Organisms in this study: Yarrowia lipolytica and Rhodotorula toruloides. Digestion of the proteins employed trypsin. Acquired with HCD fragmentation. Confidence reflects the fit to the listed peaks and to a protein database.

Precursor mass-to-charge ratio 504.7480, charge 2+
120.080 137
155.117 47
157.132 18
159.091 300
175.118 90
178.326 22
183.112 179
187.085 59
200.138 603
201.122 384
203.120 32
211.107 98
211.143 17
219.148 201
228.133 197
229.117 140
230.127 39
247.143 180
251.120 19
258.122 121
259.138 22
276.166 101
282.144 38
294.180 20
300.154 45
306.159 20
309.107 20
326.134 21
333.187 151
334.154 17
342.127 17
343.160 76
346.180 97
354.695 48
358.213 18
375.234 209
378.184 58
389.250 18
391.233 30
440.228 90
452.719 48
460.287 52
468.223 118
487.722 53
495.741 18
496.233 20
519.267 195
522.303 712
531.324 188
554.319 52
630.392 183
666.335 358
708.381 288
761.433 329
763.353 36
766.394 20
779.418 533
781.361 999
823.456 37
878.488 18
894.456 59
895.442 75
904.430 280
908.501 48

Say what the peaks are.
m/z 175.118: y1 +R
m/z 276.166: y2 +T
m/z 333.187: y3 +G
m/z 519.267: y4 +W
m/z 666.335: y5 +F
m/z 781.361: y6 +D
m/z 228.133: b2 +NL
m/z 343.160: b3 +D
m/z 259.138: y2-NH3
m/z 763.353: y6-H2O
m/z 211.107: b2-NH3
m/z 326.134: b3-NH3
m/z 200.138: a2
m/z 495.741: precursor-H2O^2+
m/z 496.233: precursor-NH3^2+
m/z 120.080: imm(F)
m/z 159.091: imm(W)

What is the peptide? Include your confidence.
NLDFWGTR, probability 99%
Probably co-isolated: VFMVAATLR (2+), giving b2 247.143, b3 378.184, y3 389.250, y4 460.287, y5 531.324, y6 630.392, y7 761.433, y8 908.501